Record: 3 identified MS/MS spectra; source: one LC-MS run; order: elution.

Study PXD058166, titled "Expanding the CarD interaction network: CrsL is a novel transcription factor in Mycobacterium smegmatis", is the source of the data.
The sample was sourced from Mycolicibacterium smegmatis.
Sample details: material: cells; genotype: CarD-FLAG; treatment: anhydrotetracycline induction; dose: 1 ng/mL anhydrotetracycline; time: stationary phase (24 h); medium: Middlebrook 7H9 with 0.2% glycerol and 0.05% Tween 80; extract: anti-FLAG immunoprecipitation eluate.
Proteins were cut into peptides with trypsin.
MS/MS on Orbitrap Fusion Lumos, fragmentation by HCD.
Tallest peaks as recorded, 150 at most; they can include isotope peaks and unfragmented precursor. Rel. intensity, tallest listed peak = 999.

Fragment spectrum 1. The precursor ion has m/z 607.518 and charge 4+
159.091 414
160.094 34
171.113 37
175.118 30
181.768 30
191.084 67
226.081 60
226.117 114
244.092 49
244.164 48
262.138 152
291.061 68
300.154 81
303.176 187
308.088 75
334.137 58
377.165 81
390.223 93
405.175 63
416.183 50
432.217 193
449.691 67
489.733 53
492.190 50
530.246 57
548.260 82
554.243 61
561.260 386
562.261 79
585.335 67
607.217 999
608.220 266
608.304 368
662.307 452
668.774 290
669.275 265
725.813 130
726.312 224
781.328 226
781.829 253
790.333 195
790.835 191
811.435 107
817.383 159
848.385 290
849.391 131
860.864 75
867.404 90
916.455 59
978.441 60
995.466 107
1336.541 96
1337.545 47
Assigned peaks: y1 +R (175.118), y2 +Q (303.176), y3 +E (432.217), y4 +E (561.260), y5 +T (662.307), y6 +W (848.385), b2 +EN (244.092), b12++ (790.333), y6-NH3++ (416.183), b2-H2O (226.081), b10-H2O (1336.541), b10-H2O++ (668.774), b12-H2O++ (781.328), PQ internal (226.117), imm(W) (159.091), imm(W) iso1 (160.094), y4 iso1 (562.261), b10-H2O++ iso1 (669.275), b12-H2O++ iso1 (781.829), b12++ iso1 (790.835), y6 iso1 (849.391), b10-H2O iso1 (1337.545)
Interpretation: ENWNESHRWDPQWTEEQR
Assignment confidence: probable, 90%
Calculated mass: 2426.0424 Da
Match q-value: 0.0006
Protein match: Glycerol kinase (glpK, I7FVN6)
Residues whose order the peaks leave open: E1-N2, W3-Q12

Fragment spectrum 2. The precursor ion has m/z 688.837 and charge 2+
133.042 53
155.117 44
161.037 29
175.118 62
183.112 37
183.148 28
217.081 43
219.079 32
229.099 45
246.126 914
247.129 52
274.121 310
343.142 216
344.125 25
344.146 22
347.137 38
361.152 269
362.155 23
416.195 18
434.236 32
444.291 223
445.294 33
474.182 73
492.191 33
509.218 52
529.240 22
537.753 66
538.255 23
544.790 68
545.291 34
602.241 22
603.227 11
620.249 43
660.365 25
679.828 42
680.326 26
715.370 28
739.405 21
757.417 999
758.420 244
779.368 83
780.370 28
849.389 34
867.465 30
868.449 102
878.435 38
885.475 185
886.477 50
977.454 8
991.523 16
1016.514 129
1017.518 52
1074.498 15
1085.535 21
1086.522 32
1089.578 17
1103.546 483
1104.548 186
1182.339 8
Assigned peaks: y1 +R (175.118), y4 +GLV (444.291), y6 +TD (660.365), y7 +P (757.417), y8 +Q (885.475), y9 +M (1016.514), y10 +S (1103.546), b2 +C[+57.0215]I (274.121), b3 +S (361.152), b4 +M (492.191), b5 +Q (620.249), y7-H2O (739.405), y8-H2O (867.465), y8-NH3 (868.449), y8-H2O++ (434.236), y10-H2O (1085.535), y10-NH3 (1086.522), b3-H2O (343.142), b4-H2O (474.182), b5-H2O (602.241), b5-NH3 (603.227), a1 (133.042), a2 (246.126), p-H2O++ (679.828), TD internal (217.081), SM internal (219.079), SMQ internal (347.137), a2 iso1 (247.129), b3-H2O iso1 (344.146), b3 iso1 (362.155), y4 iso1 (445.294), p-H2O++ iso1 (680.326), y7 iso1 (758.420), y8 iso1 (886.477), y9 iso1 (1017.518), y10 iso1 (1104.548)
Interpretation: C[+57.0215]ISMQPTDGLVR
Assignment confidence: secure, 99%
Calculated mass: 1375.6588 Da
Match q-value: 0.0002
Protein match: ATP synthase subunit beta (atpD, A0R200)
Residues whose order the peaks leave open: C1-I2, T7-D8, G9-V11

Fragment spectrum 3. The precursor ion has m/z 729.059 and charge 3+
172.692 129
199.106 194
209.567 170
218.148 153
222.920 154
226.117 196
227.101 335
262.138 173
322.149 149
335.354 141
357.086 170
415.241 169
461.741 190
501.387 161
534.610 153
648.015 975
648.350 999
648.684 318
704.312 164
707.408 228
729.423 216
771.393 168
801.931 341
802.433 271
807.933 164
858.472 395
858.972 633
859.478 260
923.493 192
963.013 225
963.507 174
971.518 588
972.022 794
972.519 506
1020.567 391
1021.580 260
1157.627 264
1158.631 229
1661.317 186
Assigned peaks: y2 +AK (218.148), y7 (707.408), y10 +AEI (1020.567), y11 +H (1157.627), y15++ (801.931), y16++ +L (858.472), y18++ +PE (971.518), y18+++ (648.015), y18-NH3++ (963.013), b3-H2O (226.117), y18+++ iso1 (648.350), y18+++ iso2 (648.684), y15++ iso1 (802.433), y16++ iso1 (858.972), y16++ iso2 (859.478), y18-NH3++ iso1 (963.507), y18++ iso1 (972.022), y18++ iso2 (972.519), y10 iso1 (1021.580), y11 iso1 (1158.631)
Interpretation: GSVPELFNALHAEITFGALAK
Assignment confidence: probable, 90%
Calculated mass: 2184.1579 Da
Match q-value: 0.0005
Protein match: ATP synthase subunit beta (atpD, A0R200)
Residues whose order the peaks leave open: G1-V3, P4-E5, F7-L10, A12-I14, T15-L19, A20-K21